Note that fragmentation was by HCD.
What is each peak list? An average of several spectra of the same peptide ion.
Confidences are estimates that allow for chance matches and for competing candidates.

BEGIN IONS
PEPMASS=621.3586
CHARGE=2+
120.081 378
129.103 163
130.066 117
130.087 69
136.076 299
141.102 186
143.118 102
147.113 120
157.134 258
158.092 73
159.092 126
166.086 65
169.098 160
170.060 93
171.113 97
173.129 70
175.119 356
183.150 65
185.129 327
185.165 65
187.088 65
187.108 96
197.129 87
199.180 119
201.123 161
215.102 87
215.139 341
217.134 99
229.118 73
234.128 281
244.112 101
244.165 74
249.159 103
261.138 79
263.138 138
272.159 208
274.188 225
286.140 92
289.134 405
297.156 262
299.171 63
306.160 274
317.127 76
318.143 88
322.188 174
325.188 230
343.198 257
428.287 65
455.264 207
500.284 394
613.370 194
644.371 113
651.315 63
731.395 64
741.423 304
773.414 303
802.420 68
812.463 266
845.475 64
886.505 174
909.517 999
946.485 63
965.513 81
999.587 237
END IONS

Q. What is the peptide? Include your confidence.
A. LELIENELLR
Match confidence: 85%
Other contenders: LELIENEILR, 10%

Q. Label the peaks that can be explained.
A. y(1) (175.119); y(5) (644.371); y(6) (773.414); y(7) (886.505); y(8) (999.587); y(1)-NH3 (158.092); a(2) (215.139)

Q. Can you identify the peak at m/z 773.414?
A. The peak at m/z 773.414 comes from y(6), that is, the last 6 residues (ENELLR), charge 1+.

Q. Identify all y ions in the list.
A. y1, y5, y6, y7 and y8.